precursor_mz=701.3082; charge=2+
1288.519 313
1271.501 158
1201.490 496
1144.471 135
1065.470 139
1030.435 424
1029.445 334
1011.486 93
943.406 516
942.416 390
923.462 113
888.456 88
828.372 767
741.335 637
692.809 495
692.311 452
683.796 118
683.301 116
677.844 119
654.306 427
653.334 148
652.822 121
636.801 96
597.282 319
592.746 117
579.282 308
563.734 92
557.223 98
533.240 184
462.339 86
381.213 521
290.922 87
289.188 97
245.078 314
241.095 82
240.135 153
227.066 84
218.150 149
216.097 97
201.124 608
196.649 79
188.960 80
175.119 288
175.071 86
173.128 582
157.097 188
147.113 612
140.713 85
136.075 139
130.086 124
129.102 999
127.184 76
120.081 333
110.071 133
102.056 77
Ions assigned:
- y1 +K, 147.11
- y3 +SF, 381.21
- y5 +SE, 597.28
- y6 +G, 654.31
- y7 +S, 741.34
- y8 +S, 828.37
- y9 +N, 942.42
- y10 +S, 1029.45
- y11 +N[+0.9840], 1144.47
- y12 +G, 1201.49
- y13 +S, 1288.52
- b2 +LS, 201.12
- y1-H2O, 129.10
- y1-NH3, 130.09
- y5-H2O, 579.28
- y11-H2O^2+, 563.73
- y12-NH3^2+, 592.75
- y13-NH3, 1271.50
- b3-H2O, 240.14
- b6-NH3, 557.22
- a2, 173.13
- precursor-H2O^2+, 692.31
- int. SS, 175.07
- Imm-E, 102.06
- Imm-F, 120.08
- precursor-H2O^2+ iso1, 692.81
ID: LSGN[+0.9840]SNSSGSESFK 0.85; else LSGNSN[+0.9840]SSGSESFK 0.15
The peaks do not settle the modification site.
PTMs: deamidation on N4; Calculated monoisotopic mass: 1400.6056 Da; Precursor error: -2.7 ppm; Share of listed intensity explained: 69%; Protein match: Protein SCAF11 (SCAF11, Q99590); Measured neutral mass: 1400.602 Da

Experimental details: The sample comes from Homo sapiens. Experimental condition: run type: fraction series; strain: MHCC97H; material: cells; health: hepatocellular carcinoma; method: Q Exactive, data-dependent LC-MS/MS; fraction: fraction 17. The spectra were recorded with HCD fragmentation.